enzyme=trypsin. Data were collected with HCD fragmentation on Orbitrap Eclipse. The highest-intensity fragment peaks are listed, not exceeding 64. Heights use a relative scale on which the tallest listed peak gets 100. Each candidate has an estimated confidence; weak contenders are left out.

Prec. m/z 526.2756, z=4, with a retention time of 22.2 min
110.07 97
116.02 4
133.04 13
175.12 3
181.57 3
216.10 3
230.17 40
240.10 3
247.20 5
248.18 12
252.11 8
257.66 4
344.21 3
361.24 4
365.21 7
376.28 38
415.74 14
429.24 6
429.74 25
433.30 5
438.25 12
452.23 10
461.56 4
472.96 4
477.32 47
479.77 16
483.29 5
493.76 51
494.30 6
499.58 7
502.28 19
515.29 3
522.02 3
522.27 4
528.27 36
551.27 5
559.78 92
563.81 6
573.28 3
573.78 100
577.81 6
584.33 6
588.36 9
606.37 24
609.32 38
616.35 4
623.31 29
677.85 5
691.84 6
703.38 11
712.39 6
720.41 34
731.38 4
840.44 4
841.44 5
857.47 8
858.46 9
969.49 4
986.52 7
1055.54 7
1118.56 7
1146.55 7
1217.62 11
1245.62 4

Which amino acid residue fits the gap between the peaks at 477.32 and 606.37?
Spacing 129.05 -> glutamate (E), residue mass 129.04.

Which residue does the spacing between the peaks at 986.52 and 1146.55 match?
The gap comes to 160.03. The residue that fits is cysteine (C) with carbamidomethylation, residue mass 160.03.

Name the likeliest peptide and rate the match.
(tmt)-NRTQEQC(cam)VHNETK(tmt)
Est. probability: 0.99

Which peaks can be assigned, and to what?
[(110.07, "imm(H)"), (133.04, "imm(C(cam))"), (230.17, "tag ion"), (252.11, "internal-HN"), (344.21, "b1"), (365.21, "b4²⁺"), (376.28, "y1"), (429.24, "y5²⁺"), (429.74, "b5²⁺"), (461.56, "b9³⁺"), (477.32, "y2"), (483.29, "b2-NH3"), (493.76, "b6²⁺"), (499.58, "b10³⁺"), (522.02, "prec-NH3⁴⁺"), (522.27, "prec-NH3⁴⁺ iso1"), (573.78, "b7²⁺"), (584.33, "b3-NH3"), (588.36, "y3-H2O"), (606.37, "y3"), (623.31, "b8²⁺"), (691.84, "b9²⁺"), (703.38, "y4-NH3"), (712.39, "b4-NH3"), (720.41, "y4"), (841.44, "b5-NH3"), (857.47, "y5"), (858.46, "b5"), (969.49, "b6-NH3"), (986.52, "b6"), (1118.56, "a7"), (1146.55, "b7"), (1217.62, "a8"), (1245.62, "b8")]

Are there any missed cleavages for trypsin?
1 missed, following R2.

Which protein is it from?
Dynamin-like GTPase OPA1, mitochondrial (Opa1, P58281), residues 780 to 792; number of other genes with the same peptide: 1.

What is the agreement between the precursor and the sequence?
Error -0.3 ppm vs. calculated m/z 526.2758.